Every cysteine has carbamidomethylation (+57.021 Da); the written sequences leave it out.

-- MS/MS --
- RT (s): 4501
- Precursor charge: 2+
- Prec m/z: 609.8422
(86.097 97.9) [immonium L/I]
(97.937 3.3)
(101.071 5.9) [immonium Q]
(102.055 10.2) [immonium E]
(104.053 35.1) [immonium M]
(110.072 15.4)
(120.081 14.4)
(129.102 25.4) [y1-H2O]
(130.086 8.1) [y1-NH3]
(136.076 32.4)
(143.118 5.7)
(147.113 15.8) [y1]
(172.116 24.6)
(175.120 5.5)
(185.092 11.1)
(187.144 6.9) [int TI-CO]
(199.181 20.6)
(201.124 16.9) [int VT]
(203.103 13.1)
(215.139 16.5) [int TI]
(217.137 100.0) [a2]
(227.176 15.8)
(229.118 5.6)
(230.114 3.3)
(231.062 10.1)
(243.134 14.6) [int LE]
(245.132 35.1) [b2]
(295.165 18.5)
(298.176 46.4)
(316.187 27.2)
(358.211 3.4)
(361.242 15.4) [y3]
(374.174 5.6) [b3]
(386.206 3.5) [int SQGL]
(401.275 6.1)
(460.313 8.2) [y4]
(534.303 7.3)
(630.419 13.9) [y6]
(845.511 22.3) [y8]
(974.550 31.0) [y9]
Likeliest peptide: MLESQGLVTIK
Assignment confidence: high
Other contenders: none close
Elemental formula: C53H95N13O17S
Share of listed intensity explained: 63%
Protein match: Ras-GAP domain-containing protein (NEMVEDRAFT_v1g218988, A7SXE3)
Protein positions: 491-501
Residues the ladder does not order: M1-L2, S4-Q5, G6-L7, T9-I10

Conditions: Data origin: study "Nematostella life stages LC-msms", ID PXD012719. Source species: Nematostella vectensis. Proteins were subjected to digestion with trypsin. The fragmentation method was HCD, and the measurements were made on Q Exactive.